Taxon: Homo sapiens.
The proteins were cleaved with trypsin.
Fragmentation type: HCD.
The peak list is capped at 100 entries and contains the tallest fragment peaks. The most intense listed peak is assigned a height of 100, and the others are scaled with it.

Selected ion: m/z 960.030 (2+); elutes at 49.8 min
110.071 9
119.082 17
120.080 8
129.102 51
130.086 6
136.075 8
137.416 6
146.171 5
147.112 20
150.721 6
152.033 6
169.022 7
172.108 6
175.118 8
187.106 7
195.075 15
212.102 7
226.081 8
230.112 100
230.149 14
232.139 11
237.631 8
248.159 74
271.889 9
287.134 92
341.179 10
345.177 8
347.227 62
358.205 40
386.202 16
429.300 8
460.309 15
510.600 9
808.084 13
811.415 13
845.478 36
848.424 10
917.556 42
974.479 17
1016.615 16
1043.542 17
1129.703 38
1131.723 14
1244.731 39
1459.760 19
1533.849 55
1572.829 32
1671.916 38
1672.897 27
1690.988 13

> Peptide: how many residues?
The peptide is 18 residues long.

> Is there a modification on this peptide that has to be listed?
No modification to report.

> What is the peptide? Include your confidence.
TQGVSTTDLVGRMLLVTK
Conf.: confident, 99%

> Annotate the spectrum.
  147.112 y1
  248.159 y2
  347.227 y3
  460.309 y4
  917.556 y8
  1016.615 y9
  1129.703 y10
  1244.731 y11
  1533.849 y14
  845.478 y16++
  230.112 b2
  287.134 b3
  386.202 b4
  1459.760 b14
  1572.829 b15
  1671.916 b16
  129.102 y1-H2O
  130.086 y1-NH3
  230.149 y2-H2O
  1672.897 y16-NH3
  212.102 b2-H2O
  358.205 a4
  187.106 int VS
  345.177 int GVST

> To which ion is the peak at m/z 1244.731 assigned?
Ion y11 is the peak at m/z 1244.731: the last 11 residues (DLVGRMLLVTK), charge 1+.